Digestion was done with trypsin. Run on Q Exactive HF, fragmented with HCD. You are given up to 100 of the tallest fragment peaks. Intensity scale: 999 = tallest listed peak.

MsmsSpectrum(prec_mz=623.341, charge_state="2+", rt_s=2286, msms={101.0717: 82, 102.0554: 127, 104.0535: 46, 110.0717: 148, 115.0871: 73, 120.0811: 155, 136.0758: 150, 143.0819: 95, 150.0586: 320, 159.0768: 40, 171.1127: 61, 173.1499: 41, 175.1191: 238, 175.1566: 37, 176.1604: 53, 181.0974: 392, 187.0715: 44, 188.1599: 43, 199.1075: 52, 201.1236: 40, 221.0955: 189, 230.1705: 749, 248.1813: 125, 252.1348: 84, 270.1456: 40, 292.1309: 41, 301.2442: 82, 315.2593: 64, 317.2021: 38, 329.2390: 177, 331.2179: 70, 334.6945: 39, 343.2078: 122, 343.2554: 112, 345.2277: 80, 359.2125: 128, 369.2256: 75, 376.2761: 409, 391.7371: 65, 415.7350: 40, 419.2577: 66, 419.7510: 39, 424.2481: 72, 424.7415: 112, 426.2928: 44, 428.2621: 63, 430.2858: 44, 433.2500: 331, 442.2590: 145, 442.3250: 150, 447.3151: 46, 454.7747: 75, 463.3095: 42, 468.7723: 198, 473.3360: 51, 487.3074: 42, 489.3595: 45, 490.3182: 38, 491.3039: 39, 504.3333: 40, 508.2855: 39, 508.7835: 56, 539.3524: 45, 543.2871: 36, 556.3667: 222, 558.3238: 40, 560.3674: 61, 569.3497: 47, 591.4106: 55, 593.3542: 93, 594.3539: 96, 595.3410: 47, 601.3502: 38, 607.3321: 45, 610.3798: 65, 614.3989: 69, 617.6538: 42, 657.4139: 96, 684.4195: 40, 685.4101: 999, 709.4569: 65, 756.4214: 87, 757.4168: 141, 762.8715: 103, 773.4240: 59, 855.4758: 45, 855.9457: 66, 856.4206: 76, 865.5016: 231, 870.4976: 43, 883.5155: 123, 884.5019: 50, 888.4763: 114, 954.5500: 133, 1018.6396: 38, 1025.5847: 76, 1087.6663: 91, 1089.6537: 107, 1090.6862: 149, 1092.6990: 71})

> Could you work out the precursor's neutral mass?
Using (m/z − 1.00728) × 2, the mass is 1244.667 Da.

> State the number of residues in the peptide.
Peptide length = 10 residues.

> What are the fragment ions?
mz,ion
102.0554,Imm-E
104.0535,Imm-M
150.0586,y1
221.0955,y2
230.1705,tag ion
252.1348,int. PTA-H2O
270.1456,int. PTA
292.1309,y3
301.2442,a1
329.2390,b1
442.3250,b2
556.3667,b3
657.4139,a4
685.4101,b4
865.5016,b6-H2O
883.5155,b6
954.5500,b7
1025.5847,b8

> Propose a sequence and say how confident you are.
[+229.1629]-VINEPTAAAM
Confidence: 99%

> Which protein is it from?
Heat shock 70 kDa protein 13 (Hspa13, O35162), residues 200 to 209; it is shared, with other genes numbering 1.